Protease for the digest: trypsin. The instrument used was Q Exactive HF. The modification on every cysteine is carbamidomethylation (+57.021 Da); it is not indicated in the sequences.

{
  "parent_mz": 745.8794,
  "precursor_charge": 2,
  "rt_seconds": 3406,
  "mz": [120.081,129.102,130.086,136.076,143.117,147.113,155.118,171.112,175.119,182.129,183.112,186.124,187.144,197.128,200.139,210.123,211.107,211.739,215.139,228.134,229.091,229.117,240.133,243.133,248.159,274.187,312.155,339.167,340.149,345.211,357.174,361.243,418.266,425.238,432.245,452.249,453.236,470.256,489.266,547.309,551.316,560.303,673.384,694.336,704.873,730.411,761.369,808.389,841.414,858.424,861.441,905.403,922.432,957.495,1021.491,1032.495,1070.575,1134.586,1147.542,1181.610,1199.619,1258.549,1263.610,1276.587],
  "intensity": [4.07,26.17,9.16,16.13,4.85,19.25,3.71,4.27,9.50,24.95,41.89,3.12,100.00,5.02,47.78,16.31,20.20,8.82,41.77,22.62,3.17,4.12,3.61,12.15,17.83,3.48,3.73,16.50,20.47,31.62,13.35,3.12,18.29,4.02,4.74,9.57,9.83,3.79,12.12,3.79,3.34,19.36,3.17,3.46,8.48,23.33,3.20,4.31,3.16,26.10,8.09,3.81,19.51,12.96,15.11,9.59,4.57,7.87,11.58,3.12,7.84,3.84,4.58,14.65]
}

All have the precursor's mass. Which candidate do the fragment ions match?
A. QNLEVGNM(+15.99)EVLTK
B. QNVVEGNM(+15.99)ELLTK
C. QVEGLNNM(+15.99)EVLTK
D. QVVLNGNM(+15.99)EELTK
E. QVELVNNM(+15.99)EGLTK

E, peptide QVELVNNM(+15.99)EGLTK.

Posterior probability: 0.99
Peak assignments: 129.102 = y1-18 | 130.086 = y1-17 | 147.113 = y1 | 200.139 = a2 | 210.123 = b2-18 | 211.107 = b2-17 | 228.134 = b2 | 248.159 = y2 | 339.167 = b3-18 | 340.149 = b3-17 | 357.174 = b3 | 361.243 = y3 | 418.266 = y4 | 452.249 = b4-18 | 453.236 = b4-17 | 470.256 = b4 | 547.309 = y5 | 551.316 = b5-18 | 694.336 = y6 | 808.389 = y7 | 858.424 = y8-64 | 905.403 = y8-17 | 922.432 = y8 | 957.495 = y9-64 | 1021.491 = y9 | 1070.575 = y10-64 | 1134.586 = y10 | 1199.619 = y11-64 | 1263.610 = y11